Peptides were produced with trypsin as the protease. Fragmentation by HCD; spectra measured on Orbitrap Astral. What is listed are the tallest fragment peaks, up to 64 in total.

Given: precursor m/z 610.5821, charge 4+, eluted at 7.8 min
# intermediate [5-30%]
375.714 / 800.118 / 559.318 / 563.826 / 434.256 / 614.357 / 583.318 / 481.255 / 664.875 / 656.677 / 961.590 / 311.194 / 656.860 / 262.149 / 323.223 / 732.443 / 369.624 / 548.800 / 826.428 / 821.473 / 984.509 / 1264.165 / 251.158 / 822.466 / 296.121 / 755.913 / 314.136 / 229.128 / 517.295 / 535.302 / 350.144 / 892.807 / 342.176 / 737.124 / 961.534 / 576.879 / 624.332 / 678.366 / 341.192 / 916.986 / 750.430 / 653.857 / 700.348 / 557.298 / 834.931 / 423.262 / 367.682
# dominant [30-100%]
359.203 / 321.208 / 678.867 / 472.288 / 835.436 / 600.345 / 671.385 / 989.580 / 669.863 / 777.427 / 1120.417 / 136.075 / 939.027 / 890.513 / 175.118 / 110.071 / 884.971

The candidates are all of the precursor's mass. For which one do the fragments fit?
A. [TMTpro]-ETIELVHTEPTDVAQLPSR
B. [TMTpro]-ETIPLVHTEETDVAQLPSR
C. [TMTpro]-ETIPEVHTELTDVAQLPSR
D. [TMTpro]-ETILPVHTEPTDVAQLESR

It's A: [TMTpro]-ETIELVHTEPTDVAQLPSR.

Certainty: almost certain, 99%
Assigned peaks:
359.203,y3
678.867,b9++
472.288,y4
835.436,b12++
600.345,y5
671.385,y6
989.580,b6
669.863,b9-H2O++
777.427,b4
890.513,b5
175.118,y1
110.071,imm(H)
884.971,b13++
563.826,b7++
434.256,b1
614.357,b8++
583.318,y5-NH3
961.590,a6
262.149,y2
826.428,b12-H2O++
984.509,b15++
296.121,int PTD-H2O
314.136,int PTD
517.295,b2-H2O
535.302,b2
342.176,y3-NH3
341.192,y3-H2O